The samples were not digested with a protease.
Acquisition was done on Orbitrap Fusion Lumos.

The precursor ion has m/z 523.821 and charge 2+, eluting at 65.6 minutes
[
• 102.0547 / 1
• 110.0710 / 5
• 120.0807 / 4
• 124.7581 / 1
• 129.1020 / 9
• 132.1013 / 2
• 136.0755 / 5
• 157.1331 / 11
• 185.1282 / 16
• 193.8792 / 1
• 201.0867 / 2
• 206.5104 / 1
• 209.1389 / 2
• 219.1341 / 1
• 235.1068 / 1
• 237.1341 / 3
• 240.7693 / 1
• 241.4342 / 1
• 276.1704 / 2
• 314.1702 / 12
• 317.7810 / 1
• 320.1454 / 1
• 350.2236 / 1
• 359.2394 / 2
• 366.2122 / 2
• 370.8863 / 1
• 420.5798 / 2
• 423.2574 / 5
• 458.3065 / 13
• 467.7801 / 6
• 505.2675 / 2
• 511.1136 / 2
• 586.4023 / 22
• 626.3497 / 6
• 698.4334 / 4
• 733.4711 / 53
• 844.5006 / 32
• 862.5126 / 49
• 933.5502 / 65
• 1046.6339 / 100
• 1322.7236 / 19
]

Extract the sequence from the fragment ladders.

For precursor m/z 523.821 and charge 2+: neutral mass 1045.627 Da.

Series: y; read from: C-terminus; start: water plus a proton (19.018):
y1 132.1013: +113.0835 = L/I
y3 359.2394: +227.1381 = maybe A + R, or L/I + N, or Q + V; order not shown
y4 458.3065: +99.0671 = V
y5 586.4023: +128.0958 = K
y6 733.4711: +147.0688 = F
y7 862.5126: +129.0415 = E
y8 933.5502: +71.0376 = A
From the end of the y ladder to the whole peptide (MH+): 113.08 = L/I

The b ladder begins at 1.007 (a proton) and is read from the N-terminus:
b2 185.1282: +184.1209 = maybe A + L/I; order not shown
b3 314.1702: +129.0420 = E
b? 844.5006: +530.3304 = a gap, left open
From: last b ion; to: whole peptide (MH+ - H2O); difference: 184.12 = maybe A + L/I; order not shown

Across the two ladders, b 844.5006 to the complement of y 359.2394: 156.10 = R
Across the two ladders, b 844.5006 to the complement of y 132.1013: 71.04 = A

Calculated mass 1045.628 Da; matched peptide LAEFKVRAL. Telling L from I takes more than these masses.

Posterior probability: 99%
Ion assignments:
102.0547: immonium E
120.0807: immonium F
132.1013: y(1)
157.1331: a(2)
185.1282: b(2)
201.0867: int. AE
276.1704: int. FK
314.1702: b(3)
359.2394: y(3)
458.3065: y(4)
586.4023: y(5)
733.4711: y(6)
844.5006: b(7)
862.5126: y(7)
933.5502: y(8)
1046.6339: parent